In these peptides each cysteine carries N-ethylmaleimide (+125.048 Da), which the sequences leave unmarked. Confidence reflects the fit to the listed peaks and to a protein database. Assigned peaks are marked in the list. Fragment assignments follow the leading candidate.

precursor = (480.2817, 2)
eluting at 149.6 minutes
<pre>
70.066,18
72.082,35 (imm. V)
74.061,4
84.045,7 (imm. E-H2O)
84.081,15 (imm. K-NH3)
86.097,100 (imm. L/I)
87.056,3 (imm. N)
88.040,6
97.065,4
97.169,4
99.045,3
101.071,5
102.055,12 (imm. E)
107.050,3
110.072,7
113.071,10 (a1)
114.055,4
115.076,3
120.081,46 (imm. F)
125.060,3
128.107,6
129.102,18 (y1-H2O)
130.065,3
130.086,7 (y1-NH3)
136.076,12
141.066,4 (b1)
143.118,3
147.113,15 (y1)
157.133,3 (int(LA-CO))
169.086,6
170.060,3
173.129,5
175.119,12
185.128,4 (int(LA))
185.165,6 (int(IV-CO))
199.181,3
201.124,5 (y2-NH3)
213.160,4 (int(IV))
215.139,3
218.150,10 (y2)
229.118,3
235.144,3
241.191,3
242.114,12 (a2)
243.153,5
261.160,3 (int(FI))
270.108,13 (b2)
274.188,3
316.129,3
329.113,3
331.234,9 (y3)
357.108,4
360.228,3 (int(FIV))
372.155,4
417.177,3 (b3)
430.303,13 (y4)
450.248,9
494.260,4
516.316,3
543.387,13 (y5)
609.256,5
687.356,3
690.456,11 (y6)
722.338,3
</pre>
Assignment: (+26)-NEFIVLAK 90%
Mods: an acetaldehyde adduct on the N-terminus
Calculated monoisotopic mass: 958.5488 Da
Precursor error: +0.1 ppm
Matched intensity: 69%
Backbone bonds with an ion: 7 of 7
Observed mass: 958.549 Da
Order taken from the database: none

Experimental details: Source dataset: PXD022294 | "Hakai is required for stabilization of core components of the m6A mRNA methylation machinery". Sample: Drosophila melanogaster. Sample details: strain: S2R+; material: cells; genotype: control knockdown (lacZ dsRNA). Digest: trypsin. Spectra from Q Exactive Plus, fragmentation method HCD.